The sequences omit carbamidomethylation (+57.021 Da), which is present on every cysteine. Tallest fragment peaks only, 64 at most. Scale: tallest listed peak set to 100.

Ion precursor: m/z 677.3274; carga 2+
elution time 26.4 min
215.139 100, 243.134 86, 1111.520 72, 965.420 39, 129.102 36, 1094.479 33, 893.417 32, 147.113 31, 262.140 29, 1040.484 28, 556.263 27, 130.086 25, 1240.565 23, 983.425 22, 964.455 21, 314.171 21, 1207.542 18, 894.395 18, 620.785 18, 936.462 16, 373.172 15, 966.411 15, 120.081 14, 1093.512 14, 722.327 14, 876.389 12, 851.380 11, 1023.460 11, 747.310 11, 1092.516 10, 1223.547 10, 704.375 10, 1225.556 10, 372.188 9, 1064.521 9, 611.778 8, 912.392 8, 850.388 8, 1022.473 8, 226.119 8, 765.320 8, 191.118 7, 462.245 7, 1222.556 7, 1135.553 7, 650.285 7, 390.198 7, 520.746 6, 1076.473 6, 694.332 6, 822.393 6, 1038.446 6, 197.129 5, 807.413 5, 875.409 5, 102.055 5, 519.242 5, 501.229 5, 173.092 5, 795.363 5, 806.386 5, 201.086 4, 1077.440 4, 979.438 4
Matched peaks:
| m/z | ion |
|---|---|
| 147.113 | y1 |
| 262.140 | y2 |
| 390.198 | y3 |
| 519.242 | y4 |
| 650.285 | y5 |
| 806.386 | y6 |
| 893.417 | y7 |
| 1040.484 | y8 |
| 520.746 | y8++ |
| 1111.520 | y9 |
| 556.263 | y9++ |
| 1240.565 | y10 |
| 620.785 | y10++ |
| 243.134 | b2 |
| 314.171 | b3 |
| 704.375 | b6 |
| 964.455 | b8 |
| 1092.516 | b9 |
| 1207.542 | b10 |
| 129.102 | y1-H2O |
| 130.086 | y1-NH3 |
| 372.188 | y3-H2O |
| 373.172 | y3-NH3 |
| 501.229 | y4-H2O |
| 875.409 | y7-H2O |
| 876.389 | y7-NH3 |
| 1022.473 | y8-H2O |
| 1023.460 | y8-NH3 |
| 1093.512 | y9-H2O |
| 1222.556 | y10-H2O |
| 1223.547 | y10-NH3 |
| 611.778 | y10-H2O++ |
| 215.139 | a2 |
| 936.462 | a8 |
| 1064.521 | a9 |
| 173.092 | EA-CO internal |
| 201.086 | EA internal |
| 462.245 | AFSR internal |
| 102.055 | E immonium |
| 120.081 | F immonium |
Candidates, best first:
1. LEAFSRMEQDK	0.99
Theoretical neutral mass: 1352.6395 Da
Bond coverage: 10 of 10
Neutral mass: 1352.640 Da

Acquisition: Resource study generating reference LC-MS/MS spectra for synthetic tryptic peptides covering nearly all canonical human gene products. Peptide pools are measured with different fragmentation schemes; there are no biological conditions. Experimental condition: run type: standard. These are HCD spectra. No biological sample was used; the peptides were synthesised.